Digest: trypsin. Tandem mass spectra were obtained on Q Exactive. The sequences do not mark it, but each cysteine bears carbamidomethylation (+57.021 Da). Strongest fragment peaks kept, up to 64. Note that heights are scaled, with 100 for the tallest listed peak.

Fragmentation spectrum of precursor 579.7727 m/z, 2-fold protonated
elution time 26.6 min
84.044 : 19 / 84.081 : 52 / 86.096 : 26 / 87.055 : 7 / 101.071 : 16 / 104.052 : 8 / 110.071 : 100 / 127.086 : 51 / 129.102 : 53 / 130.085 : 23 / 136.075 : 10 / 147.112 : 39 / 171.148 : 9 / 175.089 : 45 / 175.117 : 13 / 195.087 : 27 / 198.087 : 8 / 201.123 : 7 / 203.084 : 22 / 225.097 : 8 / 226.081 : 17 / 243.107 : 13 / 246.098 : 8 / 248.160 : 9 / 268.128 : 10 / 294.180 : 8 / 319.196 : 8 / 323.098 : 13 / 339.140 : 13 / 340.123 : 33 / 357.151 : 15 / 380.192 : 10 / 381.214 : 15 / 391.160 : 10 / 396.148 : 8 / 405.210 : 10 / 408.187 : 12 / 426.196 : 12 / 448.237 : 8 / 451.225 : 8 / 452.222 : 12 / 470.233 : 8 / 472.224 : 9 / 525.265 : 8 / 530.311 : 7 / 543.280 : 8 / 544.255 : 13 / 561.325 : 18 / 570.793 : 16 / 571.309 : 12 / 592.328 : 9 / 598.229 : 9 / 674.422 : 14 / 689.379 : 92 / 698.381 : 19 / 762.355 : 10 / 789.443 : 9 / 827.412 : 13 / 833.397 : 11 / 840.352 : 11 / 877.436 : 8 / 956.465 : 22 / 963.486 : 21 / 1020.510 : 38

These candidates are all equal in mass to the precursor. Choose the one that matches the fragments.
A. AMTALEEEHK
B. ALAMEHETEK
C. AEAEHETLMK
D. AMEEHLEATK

Answer: D

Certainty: high, 90%
What each peak is:
147.112 y(1)
248.160 y(2)
319.196 y(3)
448.237 y(4)
561.325 y(5)
698.381 y(6)
956.465 y(8)
544.255 y(9) 2+
203.084 b(2)
598.229 b(5)
840.352 b(7)
129.102 y(1)-H2O
130.085 y(1)-NH3
405.210 y(7)-H2O 2+
175.089 a(2)
380.192 EHL internal
396.148 EEH internal
451.225 HLEA internal
84.044 immonium E-H2O
84.081 immonium K-NH3
86.096 immonium L/I
104.052 immonium M
110.071 immonium H
Another precursor seems to contribute: QNNIPSGTTVK (2+), giving b(2) 243.107, b(3) 357.151, b(4) 470.233, y(6) 592.328, y(7) 689.379